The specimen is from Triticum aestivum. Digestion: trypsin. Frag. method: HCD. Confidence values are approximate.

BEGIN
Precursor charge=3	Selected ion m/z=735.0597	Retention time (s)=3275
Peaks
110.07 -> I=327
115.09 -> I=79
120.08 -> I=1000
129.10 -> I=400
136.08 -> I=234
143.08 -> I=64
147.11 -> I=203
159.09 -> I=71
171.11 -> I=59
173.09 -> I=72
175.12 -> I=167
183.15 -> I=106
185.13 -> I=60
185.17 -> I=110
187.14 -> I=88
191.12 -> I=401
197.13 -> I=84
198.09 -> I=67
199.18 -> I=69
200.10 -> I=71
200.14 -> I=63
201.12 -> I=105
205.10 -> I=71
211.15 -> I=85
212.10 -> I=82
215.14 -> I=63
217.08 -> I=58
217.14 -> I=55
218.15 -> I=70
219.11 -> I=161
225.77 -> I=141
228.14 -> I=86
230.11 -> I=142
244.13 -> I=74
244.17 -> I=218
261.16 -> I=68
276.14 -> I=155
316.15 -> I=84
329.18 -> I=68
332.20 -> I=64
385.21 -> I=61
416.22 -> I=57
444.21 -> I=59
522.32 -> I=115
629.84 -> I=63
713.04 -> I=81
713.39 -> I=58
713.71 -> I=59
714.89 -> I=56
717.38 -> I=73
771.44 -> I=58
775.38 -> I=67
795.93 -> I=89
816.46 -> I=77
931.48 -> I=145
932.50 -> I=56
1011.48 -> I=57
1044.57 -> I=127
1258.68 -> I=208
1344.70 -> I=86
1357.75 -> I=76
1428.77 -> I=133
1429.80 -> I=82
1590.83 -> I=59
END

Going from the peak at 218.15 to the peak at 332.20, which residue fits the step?
Measured gap 114.05 versus residue mass 114.04: a match to asparagine (N).

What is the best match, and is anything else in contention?
* AFGASEVIAVDVLDDKLQNAK 0.99

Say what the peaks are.
147.11 y1+ | 218.15 y2+ | 332.20 y3+ | 816.46 y7+ | 931.48 y8+ | 1044.57 y9+ | 1258.68 y11+ | 629.84 y11++ | 1357.75 y12+ | 1428.77 y13+ | 714.89 y13++ | 771.44 y14++ | 219.11 b2+ | 276.14 b3+ | 129.10 y1-H2O+ | 200.14 y2-H2O+ | 201.12 y2-NH3+ | 191.12 a2+ | 171.11 AV internal | 185.13 IA internal | 205.10 FG internal | 217.08 SE internal | 316.15 SEV internal | 385.21 AVDV internal | 120.08 immonium F